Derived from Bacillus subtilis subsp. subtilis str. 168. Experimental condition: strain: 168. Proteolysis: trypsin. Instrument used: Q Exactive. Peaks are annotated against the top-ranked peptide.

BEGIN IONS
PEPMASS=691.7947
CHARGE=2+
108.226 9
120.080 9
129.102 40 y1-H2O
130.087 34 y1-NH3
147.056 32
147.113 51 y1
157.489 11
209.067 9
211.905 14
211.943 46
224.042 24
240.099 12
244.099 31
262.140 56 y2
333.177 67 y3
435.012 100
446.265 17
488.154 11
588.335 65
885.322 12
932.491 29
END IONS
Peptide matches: {"EENAPEHQDADK": "probable, 90%"}
Mods: none | Monoisotopic mass: 1381.5746 Da | Error: +0.2 ppm | Share of listed intensity explained: 37% | Bond coverage: 3 of 11